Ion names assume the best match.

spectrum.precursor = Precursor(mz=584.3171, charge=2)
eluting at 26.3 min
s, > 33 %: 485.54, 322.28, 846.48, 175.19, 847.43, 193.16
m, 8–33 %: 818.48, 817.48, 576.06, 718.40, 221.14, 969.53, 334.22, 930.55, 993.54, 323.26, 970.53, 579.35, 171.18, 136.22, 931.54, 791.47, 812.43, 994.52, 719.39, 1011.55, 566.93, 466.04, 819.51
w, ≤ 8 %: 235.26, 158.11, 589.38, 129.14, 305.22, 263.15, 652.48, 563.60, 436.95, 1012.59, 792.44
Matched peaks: [(175.19, "y1"), (322.28, "y2"), (579.35, "y4"), (221.14, "b2"), (334.22, "b3"), (589.38, "b5"), (846.48, "b7"), (993.54, "b8"), (158.11, "y1-NH3"), (305.22, "y2-NH3"), (718.40, "y5-NH3"), (817.48, "y6-NH3"), (930.55, "y7-NH3"), (193.16, "a2"), (818.48, "a7"), (136.22, "imm. Y"), (719.39, "y5-NH3 isotope"), (847.43, "b7 isotope"), (931.54, "y7-NH3 isotope"), (994.52, "b8 isotope")]
Ranked matches:
1. GYLVRQEFR (99%)
Modified residues: none
Calculated monoisotopic mass: 1166.6196 Da
Precursor mass error: +0.0 ppm
Bond coverage: 5 of 8
Source protein: Ras GTPase-activating-like protein IQGAP1 (IQGAP1, P46940)

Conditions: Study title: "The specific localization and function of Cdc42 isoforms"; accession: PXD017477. The sample under study is from Homo sapiens. GFP-Trap pull-down from transfected HEK cell lysates, on-bead trypsin/LysC digestion, C18 StageTip desalting; nanoLC C18 50 cm, 100 min gradient, Orbitrap Fusion with HCD and ion-trap MS/MS; Sequest HT/Proteome Discoverer search results (.msf). Experimental condition: strain: HEK; material: cell lysate; extract: GFP-Trap immunoprecipitation, on-bead trypsin/LysC digest; time: 2 days after transfection. The protease used was trypsin. Fragmentation was carried out by HCD, with Orbitrap Fusion as the instrument. Expect fragment mass errors of up to 0.5 m/z.